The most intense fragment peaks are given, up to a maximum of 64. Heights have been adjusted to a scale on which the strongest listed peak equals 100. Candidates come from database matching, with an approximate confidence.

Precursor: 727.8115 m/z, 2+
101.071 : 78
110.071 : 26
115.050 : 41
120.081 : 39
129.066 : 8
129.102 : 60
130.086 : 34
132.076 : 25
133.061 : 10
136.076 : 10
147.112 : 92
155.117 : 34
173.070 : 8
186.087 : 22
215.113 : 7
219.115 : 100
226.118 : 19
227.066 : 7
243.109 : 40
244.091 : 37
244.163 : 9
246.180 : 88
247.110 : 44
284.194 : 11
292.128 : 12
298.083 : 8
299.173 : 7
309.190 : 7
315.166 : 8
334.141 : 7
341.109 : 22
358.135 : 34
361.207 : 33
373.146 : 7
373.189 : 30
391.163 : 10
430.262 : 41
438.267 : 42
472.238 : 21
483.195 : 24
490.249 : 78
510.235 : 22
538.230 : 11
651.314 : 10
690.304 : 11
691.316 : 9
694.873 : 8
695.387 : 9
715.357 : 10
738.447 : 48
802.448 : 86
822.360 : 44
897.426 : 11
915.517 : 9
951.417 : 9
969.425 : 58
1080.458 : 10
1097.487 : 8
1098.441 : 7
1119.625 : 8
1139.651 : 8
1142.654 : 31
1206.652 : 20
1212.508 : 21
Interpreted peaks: 147.112 [y1 +K] | 246.180 [y2 +V] | 361.207 [y3 +D] | 490.249 [y4 +E] | 822.360 [y6 +NW[+31.9898]] | 969.425 [y7 +F] | 1097.487 [y8 +Q] | 1212.508 [y9 +D] | 115.050 [b2 +GG] | 243.109 [b3 +Q] | 358.135 [b4 +D] | 129.102 [y1-H2O] | 130.086 [y1-NH3] | 472.238 [y4-H2O] | 690.304 [y5-H2O] | 951.417 [y7-H2O] | 1080.458 [y8-NH3] | 341.109 [b4-NH3] | 215.113 [a3] | 186.087 [internal GQ] | 244.091 [internal QD] | 391.163 [internal DQF] | 101.071 [Q immonium] | 120.081 [F immonium]
Rank 1: GGQDQFNW[+31.9898]EDVK (confidence 90%)
PTMs: dioxidation on W8 | Elemental formula: C62H87N17O24 | Mass error: -1.7 ppm | Cleavages seen: 9 of 11 | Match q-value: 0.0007 | From protein: Multiple myeloma tumor-associated protein 2 (MMTAG2, Q9BU76) | Location: 11-22 | Precursor neutral mass: 1453.608 Da | Order not shown by the fragments: N7-W8

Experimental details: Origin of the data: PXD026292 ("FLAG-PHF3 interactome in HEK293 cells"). Sampled organism(s): Homo sapiens. Sample conditions: strain: HEK293T; material: cells (anti-FLAG immunoprecipitate); treatment: empty vector control; time: 48 h after transfection; extract: glycine eluate, trypsin digest. Proteins were digested with trypsin. Acquisition: HCD on Q Exactive.